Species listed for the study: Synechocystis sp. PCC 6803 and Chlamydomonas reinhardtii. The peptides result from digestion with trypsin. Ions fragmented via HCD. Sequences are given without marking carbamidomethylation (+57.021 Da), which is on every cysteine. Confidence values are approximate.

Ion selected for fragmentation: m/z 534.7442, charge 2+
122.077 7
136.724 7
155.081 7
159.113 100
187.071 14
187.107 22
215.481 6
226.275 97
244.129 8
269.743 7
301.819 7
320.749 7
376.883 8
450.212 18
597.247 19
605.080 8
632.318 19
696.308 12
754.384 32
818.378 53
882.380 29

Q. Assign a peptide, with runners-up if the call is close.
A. SVGEVM[Oxidation]AM[Oxidation]GR
Estimated probability: 99%
Also possible: none found

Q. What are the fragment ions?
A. {"450.212": "y4", "597.247": "y5", "882.380": "y8", "187.107": "b2", "244.129": "b3", "632.318": "y6-64", "818.378": "y8-64", "159.113": "a2", "187.071": "internal GE"}

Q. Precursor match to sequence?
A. That is an error of -0.1 ppm, since the calculated m/z is 534.7443.

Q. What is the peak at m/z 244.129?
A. At m/z 244.129: b3, corresponding to the first 3 residues (SVG), charge 1+.

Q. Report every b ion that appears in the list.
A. b2 and b3.

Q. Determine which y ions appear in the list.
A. y4, y5 and y8.